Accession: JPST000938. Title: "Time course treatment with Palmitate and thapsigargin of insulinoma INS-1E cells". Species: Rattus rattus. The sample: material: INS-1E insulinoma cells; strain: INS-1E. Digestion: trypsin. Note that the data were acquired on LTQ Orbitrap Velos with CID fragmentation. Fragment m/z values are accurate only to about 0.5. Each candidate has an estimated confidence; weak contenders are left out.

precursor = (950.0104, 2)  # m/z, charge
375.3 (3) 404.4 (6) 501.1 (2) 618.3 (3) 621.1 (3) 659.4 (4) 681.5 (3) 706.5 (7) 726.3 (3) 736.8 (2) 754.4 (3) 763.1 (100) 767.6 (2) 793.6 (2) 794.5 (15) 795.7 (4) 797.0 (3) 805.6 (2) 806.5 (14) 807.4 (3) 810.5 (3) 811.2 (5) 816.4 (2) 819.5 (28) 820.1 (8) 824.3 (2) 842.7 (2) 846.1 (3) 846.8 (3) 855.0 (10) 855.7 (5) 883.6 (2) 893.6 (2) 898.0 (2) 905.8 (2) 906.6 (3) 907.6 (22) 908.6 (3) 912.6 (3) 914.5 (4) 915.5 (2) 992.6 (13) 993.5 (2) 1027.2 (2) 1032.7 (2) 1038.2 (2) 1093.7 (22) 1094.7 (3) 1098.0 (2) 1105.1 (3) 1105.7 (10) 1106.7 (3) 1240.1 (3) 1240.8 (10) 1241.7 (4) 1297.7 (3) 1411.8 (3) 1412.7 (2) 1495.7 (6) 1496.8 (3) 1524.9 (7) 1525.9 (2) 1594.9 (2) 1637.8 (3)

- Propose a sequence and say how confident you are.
  - (itraq8)-VGGYILGEFGNLIAGD - firm, 99%

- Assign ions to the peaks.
  375.3 y4, 659.4 y7, 806.5 y8, 992.6 y10, 1105.7 y11, 404.4 b1, 681.5 b4, 794.5 b5, 907.6 b6, 1093.7 b8, 1240.8 b9, 1297.7 b10, 1411.8 b11, 1524.9 b12, 1637.8 b13, 795.7 b5 isotope, 807.4 y8 isotope, 908.6 b6 isotope, 993.5 y10 isotope, 1094.7 b8 isotope, 1106.7 y11 isotope, 1241.7 b9 isotope, 1412.7 b11 isotope, 1525.9 b12 isotope

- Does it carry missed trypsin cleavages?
  No site was missed.

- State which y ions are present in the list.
  y4, y7, y8, y10 and y11.